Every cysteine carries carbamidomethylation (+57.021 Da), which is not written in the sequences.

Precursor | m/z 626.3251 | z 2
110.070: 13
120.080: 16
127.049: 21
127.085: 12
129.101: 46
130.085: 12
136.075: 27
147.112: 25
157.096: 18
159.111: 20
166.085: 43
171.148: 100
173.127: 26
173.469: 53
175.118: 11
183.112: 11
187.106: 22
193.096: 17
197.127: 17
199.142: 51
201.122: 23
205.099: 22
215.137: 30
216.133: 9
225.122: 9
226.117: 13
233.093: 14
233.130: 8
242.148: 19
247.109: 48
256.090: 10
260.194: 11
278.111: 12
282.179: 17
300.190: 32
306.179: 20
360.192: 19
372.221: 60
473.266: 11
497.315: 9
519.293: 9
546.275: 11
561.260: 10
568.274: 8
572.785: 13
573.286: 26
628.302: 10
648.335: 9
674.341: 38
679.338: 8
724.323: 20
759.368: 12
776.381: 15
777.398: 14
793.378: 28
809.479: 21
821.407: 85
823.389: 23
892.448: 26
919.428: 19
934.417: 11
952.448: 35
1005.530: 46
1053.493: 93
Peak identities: Imm-F at 120.08, y(1)-H2O at 129.10, y(1)-NH3 at 130.09, y(1) at 147.11, a(2) at 171.15, b(2) at 199.14, b(3)-H2O at 282.18, b(3) at 300.19, y(3) at 372.22, y(4) at 473.27, y(10)-NH3++ at 568.27, y(6) at 674.34, y(7) at 821.41, y(8) at 952.45, y(9) at 1053.49
Suggested sequence: VVTMFSNTPQK, almost certain
Chemical formula: C55H90N14O17S; Bonds covered: 7 of 10; Precursor neutral mass: 1250.636 Da

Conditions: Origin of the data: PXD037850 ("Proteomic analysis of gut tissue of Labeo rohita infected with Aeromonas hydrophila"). Organism of origin: Labeo rohita. Recorded for this sample: material: intestine tissue; treatment: vehicle (PBS injection); time: 48 hours post infection. Peptides were generated by digestion with trypsin. Run on Orbitrap Fusion, fragmented with HCD.